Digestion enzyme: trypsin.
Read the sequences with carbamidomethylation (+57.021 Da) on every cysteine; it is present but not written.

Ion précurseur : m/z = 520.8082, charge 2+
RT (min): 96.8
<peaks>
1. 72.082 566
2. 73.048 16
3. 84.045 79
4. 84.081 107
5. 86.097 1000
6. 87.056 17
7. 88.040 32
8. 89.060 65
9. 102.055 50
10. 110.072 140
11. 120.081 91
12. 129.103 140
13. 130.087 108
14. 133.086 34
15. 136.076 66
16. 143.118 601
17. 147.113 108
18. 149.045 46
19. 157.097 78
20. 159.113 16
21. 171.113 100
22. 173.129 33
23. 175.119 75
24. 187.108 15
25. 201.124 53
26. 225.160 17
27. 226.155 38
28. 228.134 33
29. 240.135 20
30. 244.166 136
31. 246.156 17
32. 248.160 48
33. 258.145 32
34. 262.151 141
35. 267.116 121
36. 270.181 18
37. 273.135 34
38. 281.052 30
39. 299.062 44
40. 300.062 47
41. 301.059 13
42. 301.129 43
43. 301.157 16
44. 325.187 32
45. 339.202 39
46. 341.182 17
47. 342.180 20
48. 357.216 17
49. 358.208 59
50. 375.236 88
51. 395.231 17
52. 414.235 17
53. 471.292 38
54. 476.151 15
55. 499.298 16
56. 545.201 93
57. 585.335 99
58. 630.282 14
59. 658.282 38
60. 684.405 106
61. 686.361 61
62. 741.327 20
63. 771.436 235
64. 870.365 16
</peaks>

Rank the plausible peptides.
VGISVNLNPK 0.99

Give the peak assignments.
147.113 y1 +K; 244.166 y2 +P; 358.208 y3 +N; 471.292 y4 +L; 585.335 y5 +N; 684.405 y6 +V; 771.436 y7 +S; 157.097 b2 +VG; 270.181 b3 +I; 357.216 b4 +S; 130.087 y1-17; 226.155 y2-18; 341.182 y3-17; 339.202 b4-18; 129.103 a2; 143.118 int GI-28; 159.113 int SV-28; 171.113 int GI; 173.129 int IS-28; 187.108 int SV; 201.124 int IS; 228.134 int NL; 240.135 int GIS-18; 258.145 int GIS; 325.187 int LNP; 342.180 int NLN; 414.235 int ISVN; 72.082 Imm-V; 84.081 Imm-K-17; 86.097 Imm-L/I; 87.056 Imm-N

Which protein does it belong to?
Flagellar hook protein FlgE (HGK51_04410, A0ABD7CCG7, Helicobacter pylori), residues 193 to 202 (not unique: other genes encoding it, 10).

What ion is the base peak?
That peak, m/z 86.097, is Imm-L/I: the immonium ion of leucine or isoleucine.

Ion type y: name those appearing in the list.
y1, y2, y3, y4, y5, y6 and y7.